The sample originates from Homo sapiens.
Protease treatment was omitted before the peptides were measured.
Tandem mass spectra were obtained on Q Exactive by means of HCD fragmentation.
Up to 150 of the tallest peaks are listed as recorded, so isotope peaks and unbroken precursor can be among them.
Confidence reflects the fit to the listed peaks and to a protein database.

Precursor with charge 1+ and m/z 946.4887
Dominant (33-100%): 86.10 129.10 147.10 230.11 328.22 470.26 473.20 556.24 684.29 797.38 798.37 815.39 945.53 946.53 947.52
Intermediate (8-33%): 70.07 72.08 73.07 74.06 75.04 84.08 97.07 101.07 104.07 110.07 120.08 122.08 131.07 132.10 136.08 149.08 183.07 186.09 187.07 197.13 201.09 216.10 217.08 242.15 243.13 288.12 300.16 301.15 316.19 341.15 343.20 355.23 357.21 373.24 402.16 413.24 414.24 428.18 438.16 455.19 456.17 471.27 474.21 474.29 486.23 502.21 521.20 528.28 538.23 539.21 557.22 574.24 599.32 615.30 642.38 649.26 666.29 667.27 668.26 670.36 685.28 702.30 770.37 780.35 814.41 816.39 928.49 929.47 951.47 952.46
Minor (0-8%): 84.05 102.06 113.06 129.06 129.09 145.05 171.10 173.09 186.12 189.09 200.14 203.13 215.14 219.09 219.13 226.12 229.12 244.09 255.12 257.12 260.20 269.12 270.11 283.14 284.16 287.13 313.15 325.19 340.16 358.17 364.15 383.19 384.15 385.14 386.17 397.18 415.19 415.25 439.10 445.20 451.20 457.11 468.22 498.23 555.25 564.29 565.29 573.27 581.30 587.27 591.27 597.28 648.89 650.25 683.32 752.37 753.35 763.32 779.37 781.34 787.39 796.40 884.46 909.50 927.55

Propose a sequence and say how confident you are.
* SEANATQLL	0.99

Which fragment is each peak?
74.06 imm. T
84.05 imm. E-H2O
86.10 imm. L/I
101.07 imm. Q
102.06 imm. E
132.10 y(1)
189.09 a(2)
217.08 b(2)
257.12 internal ANA
269.12 internal NAT-H2O
283.14 internal ATQ-H2O
287.13 internal NAT
288.12 b(3)
301.15 internal ATQ
325.19 internal TQL-H2O
343.20 internal TQL
355.23 y(3)-H2O
358.17 internal ANAT
373.24 y(3)
384.15 b(4)-H2O
385.14 b(4)-NH3
386.17 internal EANA
402.16 b(4)
414.24 internal ATQL
415.19 internal NATQ
445.20 a(5)
455.19 b(5)-H2O
456.17 b(5)-NH3
473.20 b(5)
474.29 y(4)
556.24 b(6)-H2O
557.22 b(6)-NH3
574.24 b(6)
684.29 b(7)-H2O
685.28 b(7)-NH3
702.30 b(7)
787.39 a(8)
797.38 b(8)-H2O
798.37 b(8)-NH3
815.39 b(8)
816.39 b(8) 13C
928.49 parent-H2O
929.47 parent-NH3